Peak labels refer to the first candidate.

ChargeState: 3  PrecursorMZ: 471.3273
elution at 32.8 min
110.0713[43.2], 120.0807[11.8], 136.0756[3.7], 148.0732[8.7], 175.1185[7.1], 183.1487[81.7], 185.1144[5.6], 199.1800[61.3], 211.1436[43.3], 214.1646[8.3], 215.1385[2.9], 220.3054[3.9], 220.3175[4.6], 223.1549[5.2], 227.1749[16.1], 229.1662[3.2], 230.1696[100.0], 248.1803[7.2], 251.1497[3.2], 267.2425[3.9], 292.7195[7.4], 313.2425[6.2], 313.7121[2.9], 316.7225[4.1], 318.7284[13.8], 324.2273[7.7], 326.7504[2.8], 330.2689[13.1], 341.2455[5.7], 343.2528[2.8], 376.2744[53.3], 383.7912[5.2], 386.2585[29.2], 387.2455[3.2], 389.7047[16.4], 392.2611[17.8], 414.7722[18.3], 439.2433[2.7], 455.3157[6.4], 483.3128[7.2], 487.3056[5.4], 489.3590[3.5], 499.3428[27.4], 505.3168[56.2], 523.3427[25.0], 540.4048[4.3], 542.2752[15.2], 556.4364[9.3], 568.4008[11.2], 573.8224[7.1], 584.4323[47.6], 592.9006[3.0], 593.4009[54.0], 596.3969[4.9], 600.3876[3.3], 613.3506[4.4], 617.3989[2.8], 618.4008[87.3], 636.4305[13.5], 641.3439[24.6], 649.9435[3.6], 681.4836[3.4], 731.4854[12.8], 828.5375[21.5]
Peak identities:
- 376.2744: y1 +K(tmt)
- 505.3168: y2 +E
- 618.4008: y3 +L
- 731.4854: y4 +I
- 828.5375: y5 +P
- 414.7722: y5 2+
- 593.4009: y6 2+ +K(tmt)
- 649.9435: y7 2+ +I
- 227.1749: b2 +II
- 584.4323: b3 +K(tmt)
- 292.7195: b3 2+
- 681.4836: b4 +P
- 341.2455: b4 2+
- 487.3056: y2-H2O
- 600.3876: y3-H2O
- 199.1800: a2
- 556.4364: a3
- 183.1487: internal PI-CO
- 211.1436: internal PI
- 324.2273: internal PIL
- 455.3157: internal K(tmt)P
- 568.4008: internal IK(tmt)P
- 230.1696: cleaved tag
Interpretation: IIK(tmt)PILEK(tmt)
Match probability: 99%
Modified residues: a TMT 6/10/11-plex tag on K3 and a TMT 6/10/11-plex tag on K8; Calculated mass: 1410.9580 Da; Precursor error: +1.5 ppm; Share of listed intensity explained: 65%; Bonds covered: 7 of 7; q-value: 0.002; Organism: Oceanidesulfovibrio marinus; Measured neutral mass: 1410.960 Da; Order not shown by the fragments: none

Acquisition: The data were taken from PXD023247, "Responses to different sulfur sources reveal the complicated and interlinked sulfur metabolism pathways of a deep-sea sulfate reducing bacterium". The sample under study is from Oceanidesulfovibrio marinus. Experimental condition: run type: fraction series; strain: CS1; material: cells. Enzyme: trypsin. Spectra were recorded on Q Exactive Plus using HCD fragmentation.